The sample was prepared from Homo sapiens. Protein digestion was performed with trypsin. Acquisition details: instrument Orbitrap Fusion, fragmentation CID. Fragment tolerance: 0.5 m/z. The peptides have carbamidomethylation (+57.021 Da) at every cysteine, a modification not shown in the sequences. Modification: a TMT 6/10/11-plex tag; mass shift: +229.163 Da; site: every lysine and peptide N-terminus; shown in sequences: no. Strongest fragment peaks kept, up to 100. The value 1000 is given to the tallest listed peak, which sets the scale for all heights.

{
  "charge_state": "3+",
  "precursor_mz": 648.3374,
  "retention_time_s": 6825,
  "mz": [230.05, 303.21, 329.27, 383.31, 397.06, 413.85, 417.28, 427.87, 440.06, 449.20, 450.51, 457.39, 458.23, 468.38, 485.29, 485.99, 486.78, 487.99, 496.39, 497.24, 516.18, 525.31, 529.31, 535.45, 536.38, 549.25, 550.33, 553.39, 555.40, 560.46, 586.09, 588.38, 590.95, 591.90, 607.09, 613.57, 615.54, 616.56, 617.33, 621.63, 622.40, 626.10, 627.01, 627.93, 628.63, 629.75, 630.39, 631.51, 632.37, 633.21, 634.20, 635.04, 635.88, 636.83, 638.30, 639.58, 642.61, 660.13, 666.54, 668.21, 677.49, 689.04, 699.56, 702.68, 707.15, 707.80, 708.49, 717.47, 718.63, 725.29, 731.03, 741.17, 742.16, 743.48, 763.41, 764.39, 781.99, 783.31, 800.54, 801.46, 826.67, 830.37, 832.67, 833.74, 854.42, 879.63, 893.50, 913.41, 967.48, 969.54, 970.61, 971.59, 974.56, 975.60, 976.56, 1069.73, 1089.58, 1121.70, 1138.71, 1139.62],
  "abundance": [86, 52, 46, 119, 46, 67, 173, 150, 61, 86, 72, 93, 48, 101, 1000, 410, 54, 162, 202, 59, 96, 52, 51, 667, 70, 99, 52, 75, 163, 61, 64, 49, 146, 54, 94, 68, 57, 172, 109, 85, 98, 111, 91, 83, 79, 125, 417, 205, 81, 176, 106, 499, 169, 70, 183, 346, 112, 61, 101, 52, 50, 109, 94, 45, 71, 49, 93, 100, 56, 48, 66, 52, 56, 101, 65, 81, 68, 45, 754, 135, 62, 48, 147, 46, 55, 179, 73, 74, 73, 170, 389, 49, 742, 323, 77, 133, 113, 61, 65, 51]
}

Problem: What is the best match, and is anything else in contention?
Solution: WLSTHDPNITWSTR, 99%

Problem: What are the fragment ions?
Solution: 427.87 = b5(2+); 485.29 = b6(2+); 487.99 = y8(2+); 529.31 = b2; 549.25 = y4; 588.38 = a3; 590.95 = b8(2+); 616.56 = b3; 642.61 = parent-H2O(3+); 689.04 = b10-H2O(2+); 717.47 = b4; 718.63 = b4 13C; 763.41 = y6; 764.39 = y13(2+); 854.42 = b5; 969.54 = b6; 974.56 = y8; 975.60 = y8 13C; 1089.58 = y9

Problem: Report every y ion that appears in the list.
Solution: y4, y6, y8, y9 and y13.